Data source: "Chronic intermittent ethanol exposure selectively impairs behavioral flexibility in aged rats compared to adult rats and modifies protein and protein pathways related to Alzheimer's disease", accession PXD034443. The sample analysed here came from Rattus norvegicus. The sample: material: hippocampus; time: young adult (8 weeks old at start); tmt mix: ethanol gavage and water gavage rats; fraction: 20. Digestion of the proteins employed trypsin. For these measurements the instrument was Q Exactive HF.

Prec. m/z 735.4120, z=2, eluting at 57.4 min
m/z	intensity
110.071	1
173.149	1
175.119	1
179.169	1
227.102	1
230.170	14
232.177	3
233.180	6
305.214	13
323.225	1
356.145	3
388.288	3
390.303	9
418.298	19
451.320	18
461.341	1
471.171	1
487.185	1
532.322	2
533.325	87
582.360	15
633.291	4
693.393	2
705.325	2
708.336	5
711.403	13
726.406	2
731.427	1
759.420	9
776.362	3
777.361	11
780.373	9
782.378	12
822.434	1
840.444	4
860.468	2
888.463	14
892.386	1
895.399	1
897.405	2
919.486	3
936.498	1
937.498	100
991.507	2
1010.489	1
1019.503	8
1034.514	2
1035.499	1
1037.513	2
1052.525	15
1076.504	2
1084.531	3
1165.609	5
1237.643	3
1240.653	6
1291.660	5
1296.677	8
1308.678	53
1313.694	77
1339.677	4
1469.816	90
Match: [TMTpro]-LDPEEMK[TMTpro] [confident]
Bond coverage: 6 of 6 | Protein match: RCG54790, isoform CRA_c (Tomm5, A6IJ86) | Stretches of unproven order: none
Fragment annotation:
mz,ion
937.498,y5
1469.816,prec
533.325,b2
418.298,b1
451.320,y1
1052.525,y6
582.360,y2
888.463,b5
305.214,whole tag
711.403,y3
759.420,b4
390.303,a1
1019.503,b6
840.444,y4
919.486,y5-H2O
356.145,internal PEE
860.468,a5
726.406,prec-H2O++
693.393,y3-H2O
991.507,a6
1034.514,y6-H2O
731.427,a4
471.171,internal DPEE
487.185,internal PEEM
227.102,internal PE
1035.499,y6-NH3
822.434,y4-H2O